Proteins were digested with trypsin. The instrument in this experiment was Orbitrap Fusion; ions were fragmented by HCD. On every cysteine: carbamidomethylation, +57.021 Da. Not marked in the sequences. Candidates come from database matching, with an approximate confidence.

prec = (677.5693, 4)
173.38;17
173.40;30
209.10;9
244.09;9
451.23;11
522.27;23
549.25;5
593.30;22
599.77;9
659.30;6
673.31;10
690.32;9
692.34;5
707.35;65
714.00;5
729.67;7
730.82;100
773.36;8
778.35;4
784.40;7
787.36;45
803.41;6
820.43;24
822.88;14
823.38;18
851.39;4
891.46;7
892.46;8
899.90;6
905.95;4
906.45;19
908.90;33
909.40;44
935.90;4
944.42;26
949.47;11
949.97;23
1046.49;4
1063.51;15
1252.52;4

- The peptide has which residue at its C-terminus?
  R (arginine).

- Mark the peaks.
  451.23 y3 +FER
522.27 y4 +A
593.30 y5 +A
707.35 y6 +N
820.43 y7 +L
891.46 y8 +A
1063.51 y10 +GD
209.10 b2 +HA
599.77 b11++
673.31 b12++ +F
730.82 b13++ +D
787.36 b14++ +L
822.88 b15++ +A
851.39 b16++ +G
908.90 b17++ +D
944.42 b18++ +A
690.32 y6-NH3
803.41 y7-NH3
1046.49 y10-NH3
778.35 b14-H2O++
899.90 b17-H2O++
244.09 internal AGD
823.38 b15++ isotope
892.46 y8 isotope
909.40 b17++ isotope

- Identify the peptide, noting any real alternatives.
  HAFTSTLHDMGFDLAGDALNAAFER (confidence 0.99)

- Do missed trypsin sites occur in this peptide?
  There are none.